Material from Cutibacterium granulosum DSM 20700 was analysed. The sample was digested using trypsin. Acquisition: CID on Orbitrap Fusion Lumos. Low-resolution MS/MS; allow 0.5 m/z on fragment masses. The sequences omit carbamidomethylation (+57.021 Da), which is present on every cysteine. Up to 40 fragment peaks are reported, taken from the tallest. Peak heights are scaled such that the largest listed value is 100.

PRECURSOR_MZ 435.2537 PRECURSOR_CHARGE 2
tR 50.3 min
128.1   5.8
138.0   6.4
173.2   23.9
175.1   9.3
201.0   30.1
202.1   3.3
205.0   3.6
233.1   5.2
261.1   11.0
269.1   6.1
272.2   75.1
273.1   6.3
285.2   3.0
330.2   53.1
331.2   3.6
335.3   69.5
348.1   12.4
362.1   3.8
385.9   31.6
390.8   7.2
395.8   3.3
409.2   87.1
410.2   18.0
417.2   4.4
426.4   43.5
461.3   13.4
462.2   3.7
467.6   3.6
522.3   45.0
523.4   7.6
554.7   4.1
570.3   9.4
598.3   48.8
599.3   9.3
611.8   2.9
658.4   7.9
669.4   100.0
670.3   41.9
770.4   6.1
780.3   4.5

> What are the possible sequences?
  VTFLHPR (prob. 0.99)

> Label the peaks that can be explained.
669.4 (y5); 409.2 (y3); 272.2 (y2); 335.3 (y5(2+)); 330.2 (b3-H2O); 598.3 (b5); 522.3 (y4); 426.4 (precursor-H2O(2+)); 670.3 (y5 13C); 385.9 (y6(2+)); 201.0 (b2); 173.2 (a2); 410.2 (y3 13C); 461.3 (b4); 348.1 (b3); 570.3 (a5); 175.1 (y1); 599.3 (b5 13C); 523.4 (y4 13C); 770.4 (y6); 462.2 (b4 13C)

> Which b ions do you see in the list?
b2, b3, b4 and b5.

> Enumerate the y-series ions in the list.
y1, y2, y3, y4, y5 and y6.

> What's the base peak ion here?
mz=669.4; ion=y5; description=the last 5 residues (FLHPR), charge 1+